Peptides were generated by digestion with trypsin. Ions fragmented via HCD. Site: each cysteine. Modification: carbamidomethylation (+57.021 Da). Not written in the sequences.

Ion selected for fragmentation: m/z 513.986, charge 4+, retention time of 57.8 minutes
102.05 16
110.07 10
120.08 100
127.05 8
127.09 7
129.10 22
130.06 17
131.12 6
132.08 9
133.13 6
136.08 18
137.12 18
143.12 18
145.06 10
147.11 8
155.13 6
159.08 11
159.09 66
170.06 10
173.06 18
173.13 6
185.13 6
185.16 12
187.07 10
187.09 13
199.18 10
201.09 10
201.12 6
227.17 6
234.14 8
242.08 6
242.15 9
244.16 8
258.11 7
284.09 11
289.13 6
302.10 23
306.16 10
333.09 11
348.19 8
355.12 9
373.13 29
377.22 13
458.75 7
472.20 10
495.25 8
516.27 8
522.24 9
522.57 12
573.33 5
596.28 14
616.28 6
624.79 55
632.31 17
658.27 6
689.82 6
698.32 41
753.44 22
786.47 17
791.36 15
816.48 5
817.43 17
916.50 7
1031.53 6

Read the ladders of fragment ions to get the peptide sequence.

With m/z 513.986 and charge 4+, the precursor has a neutral mass of 2051.915 Da.

With water plus a proton (19.018) as the starting point, the y ladder from the C-terminus reads:
y1 147.11: +128.09 = K
y2 234.14: +87.03 = S
y3 348.19: +114.05 = N
y4 495.25: +147.06 = F
y5 632.31: +137.06 = H
y7 817.43: +185.12 = a gap that may be G + K (this step gives no order)
y8 916.50: +99.07 = V
y9 1031.53: +115.03 = D
From the final y ion to the full peptide (MH+): 1021.39 = a gap of unknown composition

b series, read from the N-terminus, starting from a proton (1.007):
b2 173.06: +172.05 = a gap that may be D + G (this step gives no order)
b3 302.10: +129.04 = E
b4 373.13: +71.03 = A
b5 472.20: +99.07 = V
b6 658.27: +186.07 = W

Joining the ladders at b 658.27 and y 1031.53: 364.13 = a gap of unknown composition

What the steps support is <172.05>EAVW<364.13>DV<185.12>HFNSK; they leave the rest open.

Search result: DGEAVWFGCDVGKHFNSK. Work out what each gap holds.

The gap of 172.05 is DG, calculated 172.048.
The gap of 364.13 is FGC(+57.02), calculated 364.121.
The gap of 185.12 is GK, calculated 185.116.
Total: 2051.916 Da calculated, 2051.915 Da from the precursor.

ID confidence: 99%
Peaks accounted for: y(1) = 147.11, y(2) = 234.14, y(3) = 348.19, y(4) = 495.25, y(5) = 632.31, y(7) = 817.43, y(8) = 916.50, y(8)^2+ = 458.75, y(9) = 1031.53, y(9)^2+ = 516.27, y(10)^2+ = 596.28, y(11)^2+ = 624.79, y(12)^2+ = 698.32, y(13)^2+ = 791.36, b(2) = 173.06, b(3) = 302.10, b(4) = 373.13, b(5) = 472.20, b(6) = 658.27, y(1)-H2O = 129.10, y(11)-NH3^2+ = 616.28, y(12)-NH3^2+ = 689.82, b(3)-H2O = 284.09, b(4)-H2O = 355.12, a(2) = 145.06, internal GE-CO = 159.08, internal GE = 187.07, internal EA = 201.09, internal GEA = 258.11, internal GCD = 333.09, imm. E = 102.05, imm. H = 110.07, imm. F = 120.08, imm. W = 159.09